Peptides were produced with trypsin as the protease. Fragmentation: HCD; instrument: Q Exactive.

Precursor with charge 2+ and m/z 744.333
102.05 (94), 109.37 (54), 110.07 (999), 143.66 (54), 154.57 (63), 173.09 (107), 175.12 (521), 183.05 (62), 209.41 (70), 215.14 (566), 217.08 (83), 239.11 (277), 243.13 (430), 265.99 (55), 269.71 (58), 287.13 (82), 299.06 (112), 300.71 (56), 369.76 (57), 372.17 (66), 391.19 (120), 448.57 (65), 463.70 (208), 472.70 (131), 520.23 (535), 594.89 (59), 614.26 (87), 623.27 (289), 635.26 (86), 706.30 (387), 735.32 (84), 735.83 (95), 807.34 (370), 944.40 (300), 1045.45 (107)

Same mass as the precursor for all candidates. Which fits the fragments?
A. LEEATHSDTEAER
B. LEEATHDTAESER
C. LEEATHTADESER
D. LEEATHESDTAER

Choose C, LEEATHTADESER. Per candidate, the matched b and y ions number 8 for A, 10 for B, 12 for C and 8 for D.

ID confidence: very strong
Peak assignments:
* 175.12 = y1
* 391.19 = y3
* 520.23 = y4
* 635.26 = y5
* 706.30 = y6
* 807.34 = y7
* 944.40 = y8
* 472.70 = y8 2+
* 1045.45 = y9
* 623.27 = y11 2+
* 243.13 = b2
* 372.17 = b3
* 287.13 = y2-NH3
* 463.70 = y8-H2O 2+
* 614.26 = y11-H2O 2+
* 215.14 = a2
* 735.32 = prec-H2O 2+
* 173.09 = internal-AT
* 217.08 = internal-ES
* 239.11 = internal-TH
* 102.05 = immonium E
* 110.07 = immonium H
* 735.83 = prec-H2O 2+ 13C